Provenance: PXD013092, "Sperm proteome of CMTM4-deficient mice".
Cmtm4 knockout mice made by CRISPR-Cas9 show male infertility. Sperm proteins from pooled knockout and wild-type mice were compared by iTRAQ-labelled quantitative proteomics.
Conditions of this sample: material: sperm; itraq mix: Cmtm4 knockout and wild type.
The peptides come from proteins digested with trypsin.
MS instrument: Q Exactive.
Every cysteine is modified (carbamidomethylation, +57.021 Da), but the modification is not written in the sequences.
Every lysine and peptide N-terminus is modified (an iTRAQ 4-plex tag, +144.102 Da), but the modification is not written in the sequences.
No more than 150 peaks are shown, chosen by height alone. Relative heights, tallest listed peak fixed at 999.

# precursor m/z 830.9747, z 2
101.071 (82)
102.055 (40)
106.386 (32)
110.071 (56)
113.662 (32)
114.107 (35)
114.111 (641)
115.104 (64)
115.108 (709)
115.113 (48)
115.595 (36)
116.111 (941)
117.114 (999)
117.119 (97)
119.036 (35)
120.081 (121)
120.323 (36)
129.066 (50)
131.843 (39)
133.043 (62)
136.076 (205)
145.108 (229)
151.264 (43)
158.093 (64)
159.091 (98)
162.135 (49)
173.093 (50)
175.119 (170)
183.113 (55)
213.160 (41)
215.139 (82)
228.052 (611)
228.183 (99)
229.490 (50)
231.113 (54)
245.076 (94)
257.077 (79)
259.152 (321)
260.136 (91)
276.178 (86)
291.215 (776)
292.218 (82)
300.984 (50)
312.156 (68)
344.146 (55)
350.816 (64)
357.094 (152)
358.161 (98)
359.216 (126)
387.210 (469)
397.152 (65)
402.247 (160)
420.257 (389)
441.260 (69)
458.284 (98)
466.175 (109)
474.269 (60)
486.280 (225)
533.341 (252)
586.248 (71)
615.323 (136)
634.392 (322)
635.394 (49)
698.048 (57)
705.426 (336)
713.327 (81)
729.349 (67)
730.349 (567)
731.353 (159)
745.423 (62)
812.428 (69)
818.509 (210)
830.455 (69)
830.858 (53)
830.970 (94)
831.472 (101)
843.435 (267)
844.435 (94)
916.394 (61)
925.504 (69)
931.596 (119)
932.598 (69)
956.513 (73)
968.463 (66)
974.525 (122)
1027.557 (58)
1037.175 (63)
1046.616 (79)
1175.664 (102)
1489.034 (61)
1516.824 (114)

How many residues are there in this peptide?
It has 12 residues.

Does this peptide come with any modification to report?
No, there is none to report.

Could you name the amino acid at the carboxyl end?
K (lysine).

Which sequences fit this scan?
NQVEDLLATLEK [very strong, 99%]

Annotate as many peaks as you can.
101.071,imm. Q
102.055,imm. E
114.107,tag reporter
114.111,tag reporter
115.104,tag reporter
115.108,tag reporter
115.113,tag reporter
116.111,tag reporter
117.114,tag reporter
117.119,tag reporter
145.108,whole tag
173.093,int AT
215.139,int TL
245.076,int ED
259.152,b(1)
291.215,y(1)
292.218,y(1) isotope
344.146,int VED
358.161,int EDL
359.216,a(2)
387.210,b(2)
402.247,y(2)-H2O
420.257,y(2)
458.284,a(3)
486.280,b(3)
533.341,y(3)
615.323,b(4)
634.392,y(4)
635.394,y(4) isotope
705.426,y(5)
713.327,b(5)-NH3
730.349,b(5)
731.353,b(5) isotope
818.509,y(6)
830.970,prec 2+
831.472,prec 2+ isotope
843.435,b(6)
844.435,b(6) isotope
931.596,y(7)
932.598,y(7) isotope
956.513,b(7)
1027.557,b(8)
1046.616,y(8)
1175.664,y(9)